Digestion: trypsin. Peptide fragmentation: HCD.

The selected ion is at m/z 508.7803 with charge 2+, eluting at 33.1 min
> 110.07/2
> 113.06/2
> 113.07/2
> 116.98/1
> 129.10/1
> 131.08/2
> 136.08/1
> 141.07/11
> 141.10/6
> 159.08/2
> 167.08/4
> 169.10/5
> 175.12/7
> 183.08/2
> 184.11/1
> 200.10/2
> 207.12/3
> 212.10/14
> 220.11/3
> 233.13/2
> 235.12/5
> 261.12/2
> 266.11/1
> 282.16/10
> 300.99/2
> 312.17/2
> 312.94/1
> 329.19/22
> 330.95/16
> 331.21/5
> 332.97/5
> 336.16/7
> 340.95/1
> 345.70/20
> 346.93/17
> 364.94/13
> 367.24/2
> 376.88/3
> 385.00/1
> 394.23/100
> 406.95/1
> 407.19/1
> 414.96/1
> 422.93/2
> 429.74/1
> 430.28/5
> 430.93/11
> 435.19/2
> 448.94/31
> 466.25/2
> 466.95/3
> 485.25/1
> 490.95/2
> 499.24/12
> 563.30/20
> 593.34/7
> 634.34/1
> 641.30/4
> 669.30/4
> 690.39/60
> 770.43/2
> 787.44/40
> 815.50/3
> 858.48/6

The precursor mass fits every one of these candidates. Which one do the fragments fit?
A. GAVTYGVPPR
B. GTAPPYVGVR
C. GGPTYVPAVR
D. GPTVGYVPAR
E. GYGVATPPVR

The answer is B. The number of matched b and y ions is 1 for A, 11 for B, 2 for C, 1 for D and 1 for E.

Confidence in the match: almost certain
Fragment assignments:
131.08 a_2
136.08 Imm-Y
141.07 b_2-H2O
141.10 internal AP-CO
159.08 b_2
169.10 internal AP
175.12 y_1
212.10 b_3-H2O
233.13 internal PY-CO
261.12 internal PY
331.21 y_3
345.70 y_6^2
394.23 y_7^2
429.74 y_8^2
430.28 y_4
593.34 y_5
690.39 y_6
770.43 y_7-NH3
787.44 y_7
858.48 y_8